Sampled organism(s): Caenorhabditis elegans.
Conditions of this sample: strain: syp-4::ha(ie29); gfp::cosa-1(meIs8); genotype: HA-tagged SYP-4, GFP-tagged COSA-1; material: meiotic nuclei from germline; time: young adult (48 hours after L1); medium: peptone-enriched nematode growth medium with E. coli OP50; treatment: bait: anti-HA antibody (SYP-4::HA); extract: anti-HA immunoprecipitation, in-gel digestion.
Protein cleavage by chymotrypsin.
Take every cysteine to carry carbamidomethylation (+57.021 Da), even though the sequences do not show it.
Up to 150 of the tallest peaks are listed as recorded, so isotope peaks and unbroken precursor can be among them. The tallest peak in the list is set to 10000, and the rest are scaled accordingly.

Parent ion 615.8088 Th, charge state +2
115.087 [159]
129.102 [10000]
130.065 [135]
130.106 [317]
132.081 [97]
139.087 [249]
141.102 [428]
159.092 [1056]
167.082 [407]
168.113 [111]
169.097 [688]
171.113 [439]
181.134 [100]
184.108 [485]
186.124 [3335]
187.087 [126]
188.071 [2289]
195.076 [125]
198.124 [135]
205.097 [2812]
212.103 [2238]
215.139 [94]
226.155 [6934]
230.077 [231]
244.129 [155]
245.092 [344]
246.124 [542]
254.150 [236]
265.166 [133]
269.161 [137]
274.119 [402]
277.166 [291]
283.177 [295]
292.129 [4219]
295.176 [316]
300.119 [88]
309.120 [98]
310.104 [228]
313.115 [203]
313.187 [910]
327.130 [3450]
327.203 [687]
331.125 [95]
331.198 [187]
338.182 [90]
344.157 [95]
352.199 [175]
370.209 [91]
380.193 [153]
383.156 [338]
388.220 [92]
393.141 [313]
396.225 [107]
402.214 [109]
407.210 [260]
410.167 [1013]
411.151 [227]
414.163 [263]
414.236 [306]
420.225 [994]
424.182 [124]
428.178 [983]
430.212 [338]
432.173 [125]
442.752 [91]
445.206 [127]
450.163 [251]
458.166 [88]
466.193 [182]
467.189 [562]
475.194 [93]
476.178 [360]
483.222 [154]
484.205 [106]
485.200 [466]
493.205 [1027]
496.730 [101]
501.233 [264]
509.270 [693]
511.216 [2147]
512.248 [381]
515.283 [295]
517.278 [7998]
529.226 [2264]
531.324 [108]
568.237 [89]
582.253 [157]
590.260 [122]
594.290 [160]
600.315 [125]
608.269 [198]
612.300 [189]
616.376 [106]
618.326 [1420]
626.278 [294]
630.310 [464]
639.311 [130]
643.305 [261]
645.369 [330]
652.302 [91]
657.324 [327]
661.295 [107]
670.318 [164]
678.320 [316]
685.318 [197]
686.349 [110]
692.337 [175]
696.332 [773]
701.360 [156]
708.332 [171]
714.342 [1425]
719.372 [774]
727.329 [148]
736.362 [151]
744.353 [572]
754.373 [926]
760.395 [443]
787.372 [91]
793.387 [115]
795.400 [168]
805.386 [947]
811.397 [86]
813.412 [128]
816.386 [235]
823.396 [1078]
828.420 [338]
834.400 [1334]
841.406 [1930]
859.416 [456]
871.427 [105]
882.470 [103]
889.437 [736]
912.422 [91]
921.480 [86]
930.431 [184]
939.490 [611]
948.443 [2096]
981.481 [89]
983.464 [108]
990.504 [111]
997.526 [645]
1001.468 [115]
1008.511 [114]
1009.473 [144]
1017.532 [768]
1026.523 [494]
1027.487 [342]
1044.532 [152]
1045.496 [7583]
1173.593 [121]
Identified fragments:
159.092 → W immonium
168.113 → b2-H2O
169.097 → b2-NH3
184.108 → internal PN-CO
186.124 → b2
187.087 → y1-H2O
205.097 → y1
212.103 → internal PN
226.155 → internal KP
230.077 → internal ND
265.166 → b3-H2O
274.119 → y2-H2O
283.177 → b3
292.129 → y2
295.176 → internal PKS-H2O
313.115 → internal NDT-H2O
313.187 → internal PKS
327.130 → internal PND
327.203 → internal TPK
331.125 → internal NDT
380.193 → b4-NH3
402.214 → y3-H2O
414.236 → internal TPKS
420.225 → y3
428.178 → internal PNDT
432.173 → internal NDTT
512.248 → b5
517.278 → y4
529.226 → internal PNDTT
600.315 → y5-H2O
618.326 → y5
626.278 → internal PNDTTP
686.349 → a7
696.332 → b7-H2O
701.360 → y6-H2O
714.342 → b7
719.372 → y6
793.387 → b8-H2O
811.397 → b8
816.386 → y7-H2O
834.400 → y7
921.480 → b9-H2O
930.431 → y8-H2O
939.490 → b9
948.443 → y8
1008.511 → b10-H2O
1026.523 → b10
1027.487 → y9-H2O
1045.496 → y9
1173.593 → y10
Possible peptides:
1. GKPNDTTPKSW - 99%
Formula: C54H83N15O18
Theoretical neutral mass: 1229.6041 Da
Mass error: -0.8 ppm
Cleavages seen: 10 of 10
From protein: Putative H/ACA ribonucleoprotein complex subunit 4 (dkc-1, O17919)
Position in protein: 390-400
Observed mass: 1229.603 Da